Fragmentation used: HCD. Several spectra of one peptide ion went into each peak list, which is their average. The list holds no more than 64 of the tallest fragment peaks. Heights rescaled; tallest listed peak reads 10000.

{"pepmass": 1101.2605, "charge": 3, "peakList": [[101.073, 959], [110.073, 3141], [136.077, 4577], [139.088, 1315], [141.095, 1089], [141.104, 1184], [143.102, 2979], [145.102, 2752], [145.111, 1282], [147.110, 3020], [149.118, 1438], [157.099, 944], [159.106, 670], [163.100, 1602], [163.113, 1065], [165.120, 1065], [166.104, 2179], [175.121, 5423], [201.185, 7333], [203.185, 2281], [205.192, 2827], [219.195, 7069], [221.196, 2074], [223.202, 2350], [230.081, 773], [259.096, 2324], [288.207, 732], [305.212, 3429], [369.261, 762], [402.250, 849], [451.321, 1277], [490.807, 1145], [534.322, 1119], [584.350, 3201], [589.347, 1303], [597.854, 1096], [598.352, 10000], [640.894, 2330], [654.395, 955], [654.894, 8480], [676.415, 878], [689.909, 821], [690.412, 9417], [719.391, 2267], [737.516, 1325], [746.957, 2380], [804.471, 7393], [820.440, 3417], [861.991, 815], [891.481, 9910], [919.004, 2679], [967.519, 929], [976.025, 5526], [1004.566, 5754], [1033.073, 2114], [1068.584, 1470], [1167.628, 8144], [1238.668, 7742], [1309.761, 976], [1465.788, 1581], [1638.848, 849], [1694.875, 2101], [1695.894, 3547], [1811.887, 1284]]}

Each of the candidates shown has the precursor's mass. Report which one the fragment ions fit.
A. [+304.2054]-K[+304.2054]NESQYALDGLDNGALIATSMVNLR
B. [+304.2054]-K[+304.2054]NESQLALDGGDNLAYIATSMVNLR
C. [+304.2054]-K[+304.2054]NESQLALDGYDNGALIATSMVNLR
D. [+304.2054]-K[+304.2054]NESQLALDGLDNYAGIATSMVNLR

B. b and y ions that find a matching peak: 12 for A, 22 for B, 17 for C and 17 for D.

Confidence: 99%
Annotation:
* 175.121 = y1
* 288.207 = y2
* 402.250 = y3
* 719.391 = y6
* 820.440 = y7
* 891.481 = y8
* 1004.566 = y9
* 1167.628 = y10
* 1238.668 = y11
* 1465.788 = y13
* 1694.875 = y16
* 737.516 = b1
* 369.261 = b1++
* 490.807 = b3++
* 534.322 = b4++
* 598.352 = b5++
* 654.894 = b6++
* 690.412 = b7++
* 746.957 = b8++
* 804.471 = b9++
* 919.004 = b12++
* 976.025 = b13++
* 589.347 = b5-H2O++
* 967.519 = b13-NH3++
* 230.081 = internal DN
* 101.073 = imm(Q)
* 136.077 = imm(Y)
* 305.212 = whole tag
* 1695.894 = y16 iso1